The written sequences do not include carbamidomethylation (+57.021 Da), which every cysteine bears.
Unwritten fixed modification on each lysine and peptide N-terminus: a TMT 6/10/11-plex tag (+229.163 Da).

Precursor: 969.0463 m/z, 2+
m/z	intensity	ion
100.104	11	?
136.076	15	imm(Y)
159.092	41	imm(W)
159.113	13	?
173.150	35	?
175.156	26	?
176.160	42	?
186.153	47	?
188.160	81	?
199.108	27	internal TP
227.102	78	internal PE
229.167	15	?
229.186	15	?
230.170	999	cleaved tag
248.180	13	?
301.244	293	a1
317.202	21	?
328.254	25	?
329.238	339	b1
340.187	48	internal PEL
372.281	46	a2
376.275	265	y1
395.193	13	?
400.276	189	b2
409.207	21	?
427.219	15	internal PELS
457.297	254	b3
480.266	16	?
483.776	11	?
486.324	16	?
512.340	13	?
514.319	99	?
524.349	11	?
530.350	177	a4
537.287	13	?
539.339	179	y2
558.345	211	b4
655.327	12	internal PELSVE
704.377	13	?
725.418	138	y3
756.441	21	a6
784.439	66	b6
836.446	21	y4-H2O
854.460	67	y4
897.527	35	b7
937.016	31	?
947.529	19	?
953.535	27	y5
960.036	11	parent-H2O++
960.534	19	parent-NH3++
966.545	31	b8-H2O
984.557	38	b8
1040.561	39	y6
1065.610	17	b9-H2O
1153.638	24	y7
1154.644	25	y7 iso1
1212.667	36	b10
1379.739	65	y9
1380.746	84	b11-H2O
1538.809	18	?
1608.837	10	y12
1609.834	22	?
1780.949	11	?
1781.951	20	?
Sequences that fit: {"VAGTPELSVEWYK": "99%"}
PTMs: only the fixed ones
Molecular formula: C85[13C]8H143N17[15N]2O25
Monoisotopic mass: 1936.0712 Da
Precursor mass error: +3.6 ppm
Share of listed intensity explained: 85%
Protein: Titin (Ttn, A2ASS6)
Position in protein: 6615-6627
Observed mass: 1936.078 Da
Order not fixed by the main ion series: P5-E6

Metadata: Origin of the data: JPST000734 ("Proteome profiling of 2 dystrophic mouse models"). The material is from Mus musculus. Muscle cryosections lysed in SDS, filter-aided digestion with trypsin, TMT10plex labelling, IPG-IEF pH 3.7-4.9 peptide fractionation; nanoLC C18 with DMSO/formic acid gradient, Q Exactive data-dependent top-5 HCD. Recorded for this sample: strain: C57BL/6 background; material: tibialis anterior muscle; health: mixed: healthy and Duchenne muscular dystrophy models; multiplexed genotypes: wild type, mdx, mdx52 (3 mice each); fraction: IEF fraction 52. The enzyme used for digestion was trypsin. Precursors were fragmented using HCD; instrument: Q Exactive.